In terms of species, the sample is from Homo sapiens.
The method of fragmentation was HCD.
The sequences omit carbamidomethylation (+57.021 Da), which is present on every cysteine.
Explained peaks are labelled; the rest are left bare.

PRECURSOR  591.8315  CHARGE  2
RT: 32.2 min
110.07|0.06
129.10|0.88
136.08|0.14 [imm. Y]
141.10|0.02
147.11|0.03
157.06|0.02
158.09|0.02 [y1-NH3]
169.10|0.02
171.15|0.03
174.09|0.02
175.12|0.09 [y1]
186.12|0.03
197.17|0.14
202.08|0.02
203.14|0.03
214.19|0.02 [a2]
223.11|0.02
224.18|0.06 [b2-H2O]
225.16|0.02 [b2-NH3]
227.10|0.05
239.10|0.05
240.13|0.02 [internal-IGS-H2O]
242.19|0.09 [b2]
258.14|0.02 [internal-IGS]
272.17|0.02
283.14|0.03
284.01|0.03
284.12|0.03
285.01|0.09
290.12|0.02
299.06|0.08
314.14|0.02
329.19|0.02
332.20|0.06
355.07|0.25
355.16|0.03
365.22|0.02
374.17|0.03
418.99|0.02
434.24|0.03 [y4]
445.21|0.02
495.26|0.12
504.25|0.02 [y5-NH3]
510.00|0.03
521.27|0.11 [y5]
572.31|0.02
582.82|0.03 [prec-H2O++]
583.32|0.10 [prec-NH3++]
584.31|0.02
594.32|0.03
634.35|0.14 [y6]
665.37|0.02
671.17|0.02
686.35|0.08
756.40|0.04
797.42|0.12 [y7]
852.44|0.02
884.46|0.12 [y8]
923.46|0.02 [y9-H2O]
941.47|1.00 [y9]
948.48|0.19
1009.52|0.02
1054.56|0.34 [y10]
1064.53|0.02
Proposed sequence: KIGSYLSASTR
P(correct): 99%
Modified residues: none; Precursor mass error: +6.8 ppm; Bond coverage: 8 of 10; Protein: N-terminal kinase-like protein (SCYL1, Q96KG9); Protein's organism: Homo sapiens; Neutral mass: 1181.648 Da